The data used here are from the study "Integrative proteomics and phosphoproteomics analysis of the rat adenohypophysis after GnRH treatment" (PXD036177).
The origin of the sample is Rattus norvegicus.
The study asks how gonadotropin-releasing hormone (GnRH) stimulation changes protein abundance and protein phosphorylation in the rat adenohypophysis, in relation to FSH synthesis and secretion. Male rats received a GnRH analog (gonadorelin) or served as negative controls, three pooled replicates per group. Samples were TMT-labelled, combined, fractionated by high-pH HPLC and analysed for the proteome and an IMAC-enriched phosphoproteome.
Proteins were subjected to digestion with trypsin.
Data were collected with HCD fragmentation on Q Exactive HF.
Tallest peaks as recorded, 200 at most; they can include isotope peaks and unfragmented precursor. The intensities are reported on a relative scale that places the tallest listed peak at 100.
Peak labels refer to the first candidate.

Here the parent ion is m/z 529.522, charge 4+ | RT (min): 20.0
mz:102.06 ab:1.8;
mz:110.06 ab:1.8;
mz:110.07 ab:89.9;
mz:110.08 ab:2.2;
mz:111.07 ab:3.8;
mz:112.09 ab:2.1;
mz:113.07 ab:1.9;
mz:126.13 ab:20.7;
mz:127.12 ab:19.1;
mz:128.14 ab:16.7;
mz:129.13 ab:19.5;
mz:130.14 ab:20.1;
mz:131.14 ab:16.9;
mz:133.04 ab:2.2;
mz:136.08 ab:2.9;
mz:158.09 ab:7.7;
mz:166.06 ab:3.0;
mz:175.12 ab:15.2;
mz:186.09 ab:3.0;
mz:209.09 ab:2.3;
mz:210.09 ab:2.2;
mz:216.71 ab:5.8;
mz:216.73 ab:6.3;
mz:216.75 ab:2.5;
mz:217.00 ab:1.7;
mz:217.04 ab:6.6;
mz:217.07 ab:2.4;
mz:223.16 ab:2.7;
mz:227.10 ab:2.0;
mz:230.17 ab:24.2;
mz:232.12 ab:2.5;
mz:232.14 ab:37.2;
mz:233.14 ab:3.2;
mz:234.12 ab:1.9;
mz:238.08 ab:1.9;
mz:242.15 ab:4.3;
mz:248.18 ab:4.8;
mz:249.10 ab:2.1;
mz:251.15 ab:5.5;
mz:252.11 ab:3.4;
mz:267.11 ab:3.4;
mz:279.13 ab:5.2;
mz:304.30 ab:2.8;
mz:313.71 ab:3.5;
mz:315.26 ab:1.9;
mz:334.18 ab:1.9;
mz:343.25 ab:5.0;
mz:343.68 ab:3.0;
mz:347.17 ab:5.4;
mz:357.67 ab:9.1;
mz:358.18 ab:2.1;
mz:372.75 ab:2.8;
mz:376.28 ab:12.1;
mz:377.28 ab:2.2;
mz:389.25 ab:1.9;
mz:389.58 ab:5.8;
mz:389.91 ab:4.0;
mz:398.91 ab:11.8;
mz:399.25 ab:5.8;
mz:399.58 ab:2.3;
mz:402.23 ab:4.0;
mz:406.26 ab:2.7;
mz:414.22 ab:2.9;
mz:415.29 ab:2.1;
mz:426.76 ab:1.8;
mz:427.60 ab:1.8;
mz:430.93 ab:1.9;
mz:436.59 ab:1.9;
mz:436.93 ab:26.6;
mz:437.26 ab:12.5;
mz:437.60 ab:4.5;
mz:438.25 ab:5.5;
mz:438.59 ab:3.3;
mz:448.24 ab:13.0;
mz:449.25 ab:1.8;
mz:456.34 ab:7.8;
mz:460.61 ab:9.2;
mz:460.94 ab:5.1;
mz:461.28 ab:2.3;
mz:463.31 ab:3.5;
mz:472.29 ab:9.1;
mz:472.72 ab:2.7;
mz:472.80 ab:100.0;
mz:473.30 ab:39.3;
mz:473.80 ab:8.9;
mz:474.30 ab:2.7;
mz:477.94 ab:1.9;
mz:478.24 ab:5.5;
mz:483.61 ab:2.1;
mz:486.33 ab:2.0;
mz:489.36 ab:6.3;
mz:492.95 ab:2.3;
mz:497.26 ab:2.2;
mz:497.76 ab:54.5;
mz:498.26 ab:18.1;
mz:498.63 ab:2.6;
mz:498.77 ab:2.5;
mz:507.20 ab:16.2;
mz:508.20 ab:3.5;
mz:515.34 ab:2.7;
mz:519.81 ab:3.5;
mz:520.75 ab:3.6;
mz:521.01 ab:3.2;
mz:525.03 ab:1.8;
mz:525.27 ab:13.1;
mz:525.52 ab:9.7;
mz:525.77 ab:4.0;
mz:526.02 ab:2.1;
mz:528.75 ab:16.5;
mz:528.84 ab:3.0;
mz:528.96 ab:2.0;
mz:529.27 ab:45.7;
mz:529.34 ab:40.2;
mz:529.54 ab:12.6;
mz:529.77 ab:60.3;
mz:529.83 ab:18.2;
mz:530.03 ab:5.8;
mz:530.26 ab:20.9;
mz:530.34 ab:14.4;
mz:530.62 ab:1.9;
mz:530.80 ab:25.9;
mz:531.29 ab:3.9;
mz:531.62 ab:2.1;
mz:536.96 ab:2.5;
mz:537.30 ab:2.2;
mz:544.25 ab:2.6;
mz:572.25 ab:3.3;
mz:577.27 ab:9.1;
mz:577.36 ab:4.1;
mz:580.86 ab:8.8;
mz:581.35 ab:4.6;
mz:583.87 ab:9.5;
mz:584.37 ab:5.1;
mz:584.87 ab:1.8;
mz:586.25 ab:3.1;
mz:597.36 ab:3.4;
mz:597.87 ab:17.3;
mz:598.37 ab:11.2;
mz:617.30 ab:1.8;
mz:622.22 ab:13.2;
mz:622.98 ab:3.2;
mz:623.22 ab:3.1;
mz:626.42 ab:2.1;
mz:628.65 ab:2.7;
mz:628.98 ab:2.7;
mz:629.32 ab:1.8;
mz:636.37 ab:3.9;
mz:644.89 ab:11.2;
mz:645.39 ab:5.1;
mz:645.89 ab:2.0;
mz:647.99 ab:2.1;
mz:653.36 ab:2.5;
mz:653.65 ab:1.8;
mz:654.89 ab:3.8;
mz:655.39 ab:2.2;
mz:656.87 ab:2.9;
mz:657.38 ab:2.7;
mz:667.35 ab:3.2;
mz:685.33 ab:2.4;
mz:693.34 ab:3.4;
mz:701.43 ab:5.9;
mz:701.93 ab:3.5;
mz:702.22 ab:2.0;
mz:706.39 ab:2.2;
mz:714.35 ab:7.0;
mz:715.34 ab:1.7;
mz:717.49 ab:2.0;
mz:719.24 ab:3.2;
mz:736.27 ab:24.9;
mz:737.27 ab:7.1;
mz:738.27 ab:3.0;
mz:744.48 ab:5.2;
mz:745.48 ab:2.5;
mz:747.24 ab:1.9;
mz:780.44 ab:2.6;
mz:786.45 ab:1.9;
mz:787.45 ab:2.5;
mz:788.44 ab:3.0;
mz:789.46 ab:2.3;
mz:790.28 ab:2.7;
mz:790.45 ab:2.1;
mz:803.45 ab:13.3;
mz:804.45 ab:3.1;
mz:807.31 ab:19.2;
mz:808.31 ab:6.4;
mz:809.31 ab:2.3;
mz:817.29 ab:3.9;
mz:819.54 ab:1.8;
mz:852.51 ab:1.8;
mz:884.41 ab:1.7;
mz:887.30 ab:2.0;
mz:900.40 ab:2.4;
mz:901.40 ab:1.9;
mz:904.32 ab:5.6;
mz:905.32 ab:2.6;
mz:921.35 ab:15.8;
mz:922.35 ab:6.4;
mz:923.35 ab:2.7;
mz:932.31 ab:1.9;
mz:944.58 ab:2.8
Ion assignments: 175.12 y1 +R | 232.14 y2 +G | 347.17 y3 +D | 507.20 y4 +C[+57.0215] | 622.22 y5 +D | 736.27 y6 +N | 807.31 y7 +A | 921.35 y8 +N | 586.25 y10^2 +LH | 343.25 b1 +[+229.1629]-L | 415.29 b3^2 +K[+229.1629]E | 944.58 b4 +D | 472.80 b4^2 | 597.87 b6^2 +LH | 398.91 b6^3 | 654.89 b7^2 +N | 436.93 b7^3 | 460.61 b8^3 +A | 498.63 b9^3 +N | 536.96 b10^3 +D | 628.65 b12^3 +C[+57.0215]D | 158.09 y1-NH3 | 719.24 y6-NH3 | 790.28 y7-NH3 | 904.32 y8-NH3 | 315.26 a1 | 525.27 p-NH3^4 | 186.09 internal NA | 223.16 internal LH-CO | 251.15 internal LH | 252.11 internal HN | 102.06 E immonium | 110.07 H immonium | 112.09 R-NH3 immonium | 133.04 C(cam) immonium | 230.17 intact tag | 126.13 tag reporter | 127.12 tag reporter | 128.14 tag reporter | 129.13 tag reporter | 130.14 tag reporter | 131.14 tag reporter | 111.07 H immonium M+1 | 233.14 y2 M+1 | 399.25 b6^3 M+1 | 399.58 b6^3 M+2 | 437.26 b7^3 M+1 | 437.60 b7^3 M+2 | 460.94 b8^3 M+1 | 461.28 b8^3 M+2 | 473.30 b4^2 M+1 | 473.80 b4^2 M+2 | 474.30 b4^2 M+3 | 508.20 y4 M+1 | 525.52 p-NH3^4 M+1 | 537.30 b10^3 M+1 | 598.37 b6^2 M+1 | 623.22 y5 M+1 | 628.98 b12^3 M+1 | 629.32 b12^3 M+2 | 655.39 b7^2 M+1 | 737.27 y6 M+1 | 738.27 y6 M+2 | 808.31 y7 M+1 | 809.31 y7 M+2 | 905.32 y8-NH3 M+1 | 922.35 y8 M+1 | 923.35 y8 M+2
Candidates, best first:
#1 [+229.1629]-LK[+229.1629]EDLHNANDC[+57.0215]DGR	almost certain
Chemical formula: C81[13C]8H145N25[15N]2O30S
Explained intensity: 51%
Bond coverage: 11 of 13
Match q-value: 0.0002
Protein: SRSF protein kinase 1 (Srpk1, A0A9K3Y6Q8)
Protein positions: 376-389
Species: Rattus norvegicus
Order not shown by the fragments: K2-E3, L5-H6